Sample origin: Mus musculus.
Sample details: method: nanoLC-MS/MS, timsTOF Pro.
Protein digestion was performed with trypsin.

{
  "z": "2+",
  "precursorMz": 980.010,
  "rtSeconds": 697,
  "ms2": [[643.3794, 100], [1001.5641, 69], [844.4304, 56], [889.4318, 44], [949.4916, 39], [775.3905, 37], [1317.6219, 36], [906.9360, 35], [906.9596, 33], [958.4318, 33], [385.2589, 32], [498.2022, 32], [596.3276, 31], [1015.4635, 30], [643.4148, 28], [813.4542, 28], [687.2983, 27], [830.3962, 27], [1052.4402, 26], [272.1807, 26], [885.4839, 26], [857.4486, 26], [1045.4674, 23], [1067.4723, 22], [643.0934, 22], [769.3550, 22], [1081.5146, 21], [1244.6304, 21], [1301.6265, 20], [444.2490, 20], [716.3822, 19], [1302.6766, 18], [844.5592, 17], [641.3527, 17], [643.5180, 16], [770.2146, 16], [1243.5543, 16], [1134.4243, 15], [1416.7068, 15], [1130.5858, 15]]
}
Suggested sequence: [Carbamidomethyl]-TLLTGDGGGESTGLPLTQGK, probability 30%
Observed mass: 1958.005 Da
Ion assignments: y6 643.38, y10 1001.56, y11 1130.59, y13 1244.63, y15 1416.71, y18 2+ 844.43, b10 958.43, b11 1045.47